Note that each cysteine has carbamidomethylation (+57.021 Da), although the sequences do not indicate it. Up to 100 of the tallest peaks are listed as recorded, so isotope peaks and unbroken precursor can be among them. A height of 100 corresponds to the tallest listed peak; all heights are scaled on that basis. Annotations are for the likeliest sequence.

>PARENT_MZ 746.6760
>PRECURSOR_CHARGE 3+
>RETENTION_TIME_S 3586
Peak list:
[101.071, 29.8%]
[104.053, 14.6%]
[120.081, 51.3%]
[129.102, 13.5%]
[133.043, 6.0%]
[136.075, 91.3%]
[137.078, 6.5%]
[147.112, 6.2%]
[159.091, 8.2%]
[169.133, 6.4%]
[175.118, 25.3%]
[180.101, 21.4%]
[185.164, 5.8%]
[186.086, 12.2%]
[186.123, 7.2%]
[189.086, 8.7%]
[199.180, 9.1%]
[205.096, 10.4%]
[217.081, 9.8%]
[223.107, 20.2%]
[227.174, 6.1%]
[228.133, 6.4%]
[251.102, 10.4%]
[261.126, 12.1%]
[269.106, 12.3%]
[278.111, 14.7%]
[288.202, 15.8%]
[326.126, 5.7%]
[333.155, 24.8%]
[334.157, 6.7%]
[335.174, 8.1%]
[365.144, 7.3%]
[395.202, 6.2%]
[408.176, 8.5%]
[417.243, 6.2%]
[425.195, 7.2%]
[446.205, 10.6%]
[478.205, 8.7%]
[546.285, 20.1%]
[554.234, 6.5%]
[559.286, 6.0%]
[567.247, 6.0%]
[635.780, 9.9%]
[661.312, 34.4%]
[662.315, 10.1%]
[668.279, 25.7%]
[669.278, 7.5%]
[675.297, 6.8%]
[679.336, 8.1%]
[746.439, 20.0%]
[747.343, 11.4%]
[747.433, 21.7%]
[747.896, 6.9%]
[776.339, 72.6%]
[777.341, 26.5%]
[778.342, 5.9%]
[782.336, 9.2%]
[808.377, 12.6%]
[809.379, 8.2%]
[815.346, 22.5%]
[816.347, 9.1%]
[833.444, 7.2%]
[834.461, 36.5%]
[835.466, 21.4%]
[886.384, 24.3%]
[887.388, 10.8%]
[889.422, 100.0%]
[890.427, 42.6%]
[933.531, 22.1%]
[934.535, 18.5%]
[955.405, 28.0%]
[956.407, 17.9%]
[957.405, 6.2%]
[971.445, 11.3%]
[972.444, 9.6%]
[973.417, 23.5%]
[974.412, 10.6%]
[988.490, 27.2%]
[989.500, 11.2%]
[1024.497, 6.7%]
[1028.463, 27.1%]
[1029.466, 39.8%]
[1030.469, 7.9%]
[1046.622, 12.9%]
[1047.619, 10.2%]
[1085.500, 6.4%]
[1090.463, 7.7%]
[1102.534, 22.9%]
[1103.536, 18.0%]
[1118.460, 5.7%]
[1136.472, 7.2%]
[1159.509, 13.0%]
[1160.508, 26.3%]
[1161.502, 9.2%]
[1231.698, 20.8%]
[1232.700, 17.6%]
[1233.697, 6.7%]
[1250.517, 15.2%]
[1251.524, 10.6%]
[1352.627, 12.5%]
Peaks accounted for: 104.053 immonium M | 120.081 immonium F | 136.075 immonium Y | 137.078 immonium Y isotope | 175.118 y1 | 223.107 int. SY-CO | 251.102 int. SY | 269.106 b2 | 278.111 int. YN | 288.202 y2 | 326.126 b3 | 365.144 int. SYN | 408.176 b7^2 | 417.243 y3 | 425.195 b4 | 478.205 b9-H2O^2 | 546.285 y4 | 554.234 b5 | 661.312 y5 | 662.315 y5 isotope | 668.279 b6 | 669.278 b6 isotope | 675.297 b12^2 | 776.339 y6 | 777.341 y6 isotope | 778.342 y6 2nd isotope | 815.346 b7 | 816.347 b7 isotope | 886.384 b8 | 887.388 b8 isotope | 889.422 y7 | 890.427 y7 isotope | 955.405 b9-H2O | 956.407 b9-H2O isotope | 957.405 b9-H2O 2nd isotope | 973.417 b9 | 974.412 b9 isotope | 988.490 y8 | 989.500 y8 isotope | 1085.500 y9-NH3 | 1102.534 y9 | 1103.536 y9 isotope | 1118.460 b10-H2O | 1136.472 b10 | 1250.517 b11 | 1251.524 b11 isotope | 1352.627 y11
Sequence: MHGVENFASYNVLDDEELR - almost certain, 99%
Mods: none; Elemental formula: C96H144N26O34S; Calculated monoisotopic mass: 2237.0059 Da; Precursor error: +0.1 ppm; Matched intensity: 58%; Cleavages seen: 17 of 18; Protein match: Glutaredoxin-related protein 5, mitochondrial (LOC116300867, A0A6P8IG27); Position in protein: 74-92; Neutral mass: 2237.006 Da; Order taken from the database: M1-H2
Probably mixed in: FGQMGYEEDFLR, charge 2, m/z 746.33; its peaks: 205.096 b2 | 333.155 b3 | 679.336 y5 | 808.377 y6 | 971.445 y7 | 1028.463 y8 | 1159.509 y9

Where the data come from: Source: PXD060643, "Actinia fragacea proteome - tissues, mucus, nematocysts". Material from Actinia fragacea was analysed. Sample details: material: nematocysts; extract: SDT buffer protein extract, trypsin digest. The enzyme used for digestion was trypsin. The instrument in this experiment was Q Exactive HF.